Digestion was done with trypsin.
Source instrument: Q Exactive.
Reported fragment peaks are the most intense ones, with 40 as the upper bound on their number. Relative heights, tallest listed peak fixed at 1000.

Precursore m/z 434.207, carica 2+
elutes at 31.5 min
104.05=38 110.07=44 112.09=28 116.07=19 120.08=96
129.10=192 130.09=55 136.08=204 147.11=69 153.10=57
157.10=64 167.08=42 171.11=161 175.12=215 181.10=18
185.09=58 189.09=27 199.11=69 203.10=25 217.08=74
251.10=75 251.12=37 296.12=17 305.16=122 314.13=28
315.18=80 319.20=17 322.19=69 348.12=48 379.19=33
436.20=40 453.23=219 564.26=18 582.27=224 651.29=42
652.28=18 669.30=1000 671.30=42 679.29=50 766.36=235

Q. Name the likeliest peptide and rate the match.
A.
* TPSEMFR [0.99]

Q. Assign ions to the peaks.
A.
- 104.05: imm M
- 112.09: imm R-NH3
- 120.08: imm F
- 157.10: internal PS-CO
- 167.08: internal PS-H2O
- 171.11: a2
- 175.12: y1
- 181.10: b2-H2O
- 185.09: internal PS
- 189.09: internal SE-CO
- 199.11: b2
- 217.08: internal SE
- 296.12: internal PSE-H2O
- 305.16: y2-NH3
- 314.13: internal PSE
- 322.19: y2
- 348.12: internal SEM
- 436.20: y3-NH3
- 453.23: y3
- 564.26: y4-H2O
- 582.27: y4
- 651.29: y5-H2O
- 652.28: y5-NH3
- 669.30: y5
- 766.36: y6